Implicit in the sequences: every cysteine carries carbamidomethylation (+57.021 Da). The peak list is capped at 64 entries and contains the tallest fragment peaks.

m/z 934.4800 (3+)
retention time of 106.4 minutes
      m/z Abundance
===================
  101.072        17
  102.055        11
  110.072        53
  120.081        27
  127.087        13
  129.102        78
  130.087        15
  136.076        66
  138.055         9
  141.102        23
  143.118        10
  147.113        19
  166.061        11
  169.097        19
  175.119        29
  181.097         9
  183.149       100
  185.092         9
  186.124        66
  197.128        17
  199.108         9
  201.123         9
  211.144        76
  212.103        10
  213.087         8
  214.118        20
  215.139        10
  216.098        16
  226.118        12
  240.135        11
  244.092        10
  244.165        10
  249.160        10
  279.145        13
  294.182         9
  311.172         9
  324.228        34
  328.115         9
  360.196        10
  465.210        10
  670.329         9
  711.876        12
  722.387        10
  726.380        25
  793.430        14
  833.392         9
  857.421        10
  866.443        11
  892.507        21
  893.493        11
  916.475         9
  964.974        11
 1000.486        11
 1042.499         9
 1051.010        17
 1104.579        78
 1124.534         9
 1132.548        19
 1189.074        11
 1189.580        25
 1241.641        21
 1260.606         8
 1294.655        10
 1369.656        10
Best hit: NVPILYTASQACLQHPDVAAYKANR at M+1 (confidence 90%)
Elemental formula: C123H194N36O37S
Monoisotopic mass: 2799.4126 Da
Intensity explained: 44%
Protein match: Catenin alpha-1 (CTNNA1, P35221)
Measured neutral mass: 2800.418 Da (M+1 peak)
Order not fixed by the main ion series: N1-V2, S9-Q10, A11-Q14, P16-D17, A20-K22, A23-N24
Assigned peaks: Q immonium at 101.072 | H immonium at 110.072 | Y immonium at 136.076 | y1 at 175.119 | a2 at 186.124 | b2 at 214.118 | b3 at 311.172 | internal PIL at 324.228 | y3 at 360.196 | y6 at 722.387 | y7 at 793.430 | y15 2+ at 857.421 | y8 at 892.507 | y17 2+ at 964.974 | y18 2+ at 1000.486 | y19-NH3 2+ at 1042.499 | y19 2+ at 1051.010 | y10 at 1104.579 | y20 2+ at 1132.548 | y21 2+ at 1189.074 | y21 2+ isotope at 1189.580 | y11 at 1241.641

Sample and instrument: Taxon: Homo sapiens. Sample details: strain: ZR-75-1; material: cultured breast cancer cells; health: breast carcinoma cell line; method: label-free LC-MS/MS, Q Exactive. The protease used was trypsin. The fragments were produced by HCD.